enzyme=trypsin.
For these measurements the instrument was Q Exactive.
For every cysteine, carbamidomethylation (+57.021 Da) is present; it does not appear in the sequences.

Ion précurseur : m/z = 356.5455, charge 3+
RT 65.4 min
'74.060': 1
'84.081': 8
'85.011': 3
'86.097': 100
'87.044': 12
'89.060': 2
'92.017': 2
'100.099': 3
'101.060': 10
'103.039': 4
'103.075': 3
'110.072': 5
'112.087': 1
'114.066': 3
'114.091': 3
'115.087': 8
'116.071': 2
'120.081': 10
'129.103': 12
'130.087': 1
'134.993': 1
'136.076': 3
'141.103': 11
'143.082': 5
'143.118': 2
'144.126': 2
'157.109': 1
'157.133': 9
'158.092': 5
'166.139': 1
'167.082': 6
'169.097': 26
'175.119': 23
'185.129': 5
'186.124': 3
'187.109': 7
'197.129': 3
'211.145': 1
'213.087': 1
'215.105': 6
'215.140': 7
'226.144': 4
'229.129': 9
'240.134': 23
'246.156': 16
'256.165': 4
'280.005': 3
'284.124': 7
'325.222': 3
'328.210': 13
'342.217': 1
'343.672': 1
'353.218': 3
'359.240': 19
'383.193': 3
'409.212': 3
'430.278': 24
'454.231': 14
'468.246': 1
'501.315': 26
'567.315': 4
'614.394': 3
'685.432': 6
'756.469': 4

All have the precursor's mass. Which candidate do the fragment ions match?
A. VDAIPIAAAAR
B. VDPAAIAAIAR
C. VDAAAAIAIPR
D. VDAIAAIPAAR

VDPAAIAAIAR, listed as B. The counts of b and y ions that match are 3 for A, 12 for B, 2 for C and 3 for D.

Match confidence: 0.99
Ions assigned:
mz,ion
175.119,y1+
246.156,y2+
359.240,y3+
430.278,y4+
501.315,y5+
614.394,y6+
685.432,y7+
756.469,y8+
215.105,b2+
383.193,b4+
454.231,b5+
567.315,b6+
157.109,y1-H2O+
158.092,y1-NH3+
229.129,y2-NH3+
342.217,y3-NH3+
187.109,a2+
115.087,internal AA-CO
141.103,internal PA-CO
143.082,internal AA
157.133,internal AI-CO
169.097,internal PA
185.129,internal AI
213.087,internal DP
240.134,internal PAA
256.165,internal AAI
284.124,internal DPA
353.218,internal PAAI
86.097,immonium L/I
112.087,immonium R-NH3